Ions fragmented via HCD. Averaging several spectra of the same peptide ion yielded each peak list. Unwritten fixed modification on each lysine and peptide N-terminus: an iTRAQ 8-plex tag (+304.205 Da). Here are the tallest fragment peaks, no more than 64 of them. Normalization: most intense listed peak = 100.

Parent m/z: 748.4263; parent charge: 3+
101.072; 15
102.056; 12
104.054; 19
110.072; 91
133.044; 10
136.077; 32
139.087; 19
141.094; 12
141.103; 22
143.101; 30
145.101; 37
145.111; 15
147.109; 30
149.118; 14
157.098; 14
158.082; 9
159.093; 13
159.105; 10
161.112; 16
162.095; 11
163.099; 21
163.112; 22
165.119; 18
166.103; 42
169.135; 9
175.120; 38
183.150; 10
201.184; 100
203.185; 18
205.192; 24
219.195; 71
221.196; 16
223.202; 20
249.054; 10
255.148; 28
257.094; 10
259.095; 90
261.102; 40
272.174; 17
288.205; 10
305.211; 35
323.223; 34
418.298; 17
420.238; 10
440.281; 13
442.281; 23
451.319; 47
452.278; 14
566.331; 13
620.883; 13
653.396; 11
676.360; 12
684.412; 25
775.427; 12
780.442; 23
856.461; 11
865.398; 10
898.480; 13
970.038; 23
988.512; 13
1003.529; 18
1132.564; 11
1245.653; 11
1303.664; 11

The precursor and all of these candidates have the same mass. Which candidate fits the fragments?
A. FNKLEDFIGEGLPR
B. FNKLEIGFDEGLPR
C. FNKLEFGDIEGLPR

C, peptide FNKLEFGDIEGLPR. Matched b and y ions per candidate: 9 for A, 9 for B and 12 for C.

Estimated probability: 0.99
Assignments:
102.056,immonium E
175.120,y1
255.148,y2-NH3
272.174,y2
305.211,tag ion
442.281,y4
452.278,b1
566.331,b2
620.883,b5(2+)
684.412,y6
780.442,b8(2+)
856.461,y8
1003.529,y9
1132.564,y10
1245.653,y11